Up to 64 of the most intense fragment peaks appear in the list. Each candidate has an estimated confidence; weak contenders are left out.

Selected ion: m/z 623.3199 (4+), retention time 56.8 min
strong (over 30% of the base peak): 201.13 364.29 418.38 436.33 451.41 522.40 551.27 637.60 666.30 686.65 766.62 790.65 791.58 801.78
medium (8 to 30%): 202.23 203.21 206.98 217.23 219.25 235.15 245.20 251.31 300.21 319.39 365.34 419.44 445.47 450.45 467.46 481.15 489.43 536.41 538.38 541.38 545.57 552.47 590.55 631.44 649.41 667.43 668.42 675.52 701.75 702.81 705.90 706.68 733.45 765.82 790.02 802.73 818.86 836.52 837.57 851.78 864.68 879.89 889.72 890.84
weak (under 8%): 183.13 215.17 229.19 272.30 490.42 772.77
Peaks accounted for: 436.33: y_3, 551.27: y_4, 666.30: y_5, 836.52: y_7, 701.75: y_12++, 801.78: y_14++, 879.89: y_16++, 418.38: b_1, 733.45: b_4, 790.65: b_5, 889.72: b_6, 637.60: b_10++, 419.44: b_1 13C, 552.47: y_4 13C, 667.43: y_5 13C, 791.58: b_5 13C, 837.57: y_7 13C, 890.84: b_6 13C
Candidate: (itraq8)-ISDLGVAEALHPFAVDDTC(cam)R
Assignment confidence: high
PTMs: an iTRAQ 8-plex tag on the N-terminus and carbamidomethylation on C19 | Molecular formula: C101[13C]7H172N29[15N]O35S | Share of listed intensity explained: 44% | Bonds covered: 10 of 19 | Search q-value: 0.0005 | Order not shown by the fragments: S2-L4, A7-E8, A9-L10, H11-F13, A14-V15, T18-R20

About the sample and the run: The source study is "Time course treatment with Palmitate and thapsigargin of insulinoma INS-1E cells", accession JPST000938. Species sampled: Rattus rattus. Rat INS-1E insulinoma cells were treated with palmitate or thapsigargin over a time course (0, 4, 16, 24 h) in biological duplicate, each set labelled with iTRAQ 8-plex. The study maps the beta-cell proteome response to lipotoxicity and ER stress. The sample: material: INS-1E insulinoma cells; strain: INS-1E. Cleavage enzyme: trypsin. Instrument: LTQ Orbitrap Velos, CID. Fragment tolerance: 0.5 m/z.